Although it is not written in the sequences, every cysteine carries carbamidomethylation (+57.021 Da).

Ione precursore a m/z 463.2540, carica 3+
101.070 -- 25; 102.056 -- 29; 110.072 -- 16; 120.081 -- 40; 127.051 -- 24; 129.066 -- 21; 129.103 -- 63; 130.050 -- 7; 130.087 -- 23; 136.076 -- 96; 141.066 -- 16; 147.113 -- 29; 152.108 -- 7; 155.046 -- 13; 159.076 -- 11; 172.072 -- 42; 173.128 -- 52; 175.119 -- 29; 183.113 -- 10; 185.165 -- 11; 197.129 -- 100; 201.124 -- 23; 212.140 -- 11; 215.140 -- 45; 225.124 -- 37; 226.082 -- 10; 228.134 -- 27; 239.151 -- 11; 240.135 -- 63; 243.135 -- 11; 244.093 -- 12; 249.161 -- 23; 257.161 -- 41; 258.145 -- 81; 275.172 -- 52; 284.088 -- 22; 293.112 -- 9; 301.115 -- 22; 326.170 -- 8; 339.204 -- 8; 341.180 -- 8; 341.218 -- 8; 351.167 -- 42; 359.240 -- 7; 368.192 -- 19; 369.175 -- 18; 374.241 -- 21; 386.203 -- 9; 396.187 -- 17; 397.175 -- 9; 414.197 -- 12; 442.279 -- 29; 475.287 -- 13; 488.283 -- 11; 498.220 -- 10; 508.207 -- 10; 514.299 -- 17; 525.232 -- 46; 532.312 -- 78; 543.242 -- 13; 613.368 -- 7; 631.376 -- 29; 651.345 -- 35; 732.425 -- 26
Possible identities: {"ELGNELTVGTVQK": "99%"}
Modified residues: none; Calculated mass: 1386.7355 Da; Precursor mass error: +3.4 ppm; Matched intensity: 45%; Bond coverage: 10 of 12; Protein match: Uncharacterized protein (HMPREF9195_00673, A0AA87NUT8); Measured neutral mass: 1386.740 Da
Labelled peaks: 101.070 imm(Q), 102.056 a1+, 129.103 y1-H2O+, 130.087 y1-NH3+, 147.113 y1+, 215.140 a2+, 225.124 b2-H2O+, 243.135 b2+, 257.161 y2-H2O+, 258.145 y2-NH3+, 275.172 y2+, 301.115 GNE internal, 374.241 y3+, 386.203 a4+, 396.187 b4-H2O+, 397.175 b4-NH3+, 414.197 b4+, 475.287 y4+, 514.299 y5-H2O+, 525.232 b5-H2O+, 532.312 y5+, 543.242 b5+, 613.368 y6-H2O+, 631.376 y6+, 732.425 y7+

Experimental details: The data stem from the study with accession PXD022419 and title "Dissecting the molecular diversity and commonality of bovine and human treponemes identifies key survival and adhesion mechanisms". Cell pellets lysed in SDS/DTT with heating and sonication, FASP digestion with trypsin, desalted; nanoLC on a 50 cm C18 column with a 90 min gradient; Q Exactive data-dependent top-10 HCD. The sample: material: cell pellet. Digestion of the proteins employed trypsin. For these measurements the instrument was Q Exactive.